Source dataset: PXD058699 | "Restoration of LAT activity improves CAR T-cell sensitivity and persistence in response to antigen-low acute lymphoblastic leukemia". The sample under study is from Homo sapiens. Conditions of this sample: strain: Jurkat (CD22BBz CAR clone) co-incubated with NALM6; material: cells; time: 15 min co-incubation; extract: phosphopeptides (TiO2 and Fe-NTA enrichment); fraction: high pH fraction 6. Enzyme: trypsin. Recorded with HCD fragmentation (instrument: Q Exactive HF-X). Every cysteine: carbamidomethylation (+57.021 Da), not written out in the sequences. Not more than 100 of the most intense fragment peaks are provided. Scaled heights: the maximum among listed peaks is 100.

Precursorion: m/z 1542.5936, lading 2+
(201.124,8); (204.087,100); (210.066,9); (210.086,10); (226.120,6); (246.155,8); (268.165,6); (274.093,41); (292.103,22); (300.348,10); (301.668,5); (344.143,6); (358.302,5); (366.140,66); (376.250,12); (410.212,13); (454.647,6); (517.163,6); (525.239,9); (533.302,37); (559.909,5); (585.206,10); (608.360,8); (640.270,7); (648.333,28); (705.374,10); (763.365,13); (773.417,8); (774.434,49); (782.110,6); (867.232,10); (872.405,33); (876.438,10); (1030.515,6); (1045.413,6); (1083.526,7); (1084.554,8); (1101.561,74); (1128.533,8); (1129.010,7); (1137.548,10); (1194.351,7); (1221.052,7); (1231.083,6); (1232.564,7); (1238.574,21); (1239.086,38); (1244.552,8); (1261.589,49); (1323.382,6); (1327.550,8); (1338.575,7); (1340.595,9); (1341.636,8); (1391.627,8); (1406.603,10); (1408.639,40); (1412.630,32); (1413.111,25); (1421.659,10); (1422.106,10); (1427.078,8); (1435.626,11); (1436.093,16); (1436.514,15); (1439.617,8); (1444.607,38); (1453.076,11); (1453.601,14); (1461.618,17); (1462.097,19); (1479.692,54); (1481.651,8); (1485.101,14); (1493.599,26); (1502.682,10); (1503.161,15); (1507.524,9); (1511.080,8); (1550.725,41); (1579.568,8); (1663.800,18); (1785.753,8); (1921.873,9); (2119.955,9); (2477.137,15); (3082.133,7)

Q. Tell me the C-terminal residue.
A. R, that is, arginine.

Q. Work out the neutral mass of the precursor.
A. Evaluating 2 × (m/z − 1.00728) gives 3083.173 Da.

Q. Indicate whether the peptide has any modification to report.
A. Modified: yes (oxidation on M2, phosphorylation on S6 and phosphorylation on S8).

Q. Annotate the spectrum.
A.
ion	m/z
y2	246.16
int. LDD	344.14
y5	533.30
b5	585.21
y6	648.33
y7	763.37
b7	867.23
y8	876.44
y10-H2O	1083.53
y10	1101.56
b10-H3PO4	1194.35
y11-NH3	1244.55
y11	1261.59
b11-H3PO4	1323.38
y12-NH3	1391.63
y12	1408.64
y13	1479.69
prec-H3PO4++	1493.60
b13-H3PO4	1507.52
y14	1550.73
y15	1663.80
y17	1921.87
y19-H3PO4	2119.96

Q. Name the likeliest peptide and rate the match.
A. AM[+15.9949]DNHS[+79.9663]DS[+79.9663]EEELAAFCPQLDDSTVAR (near certain, 99%)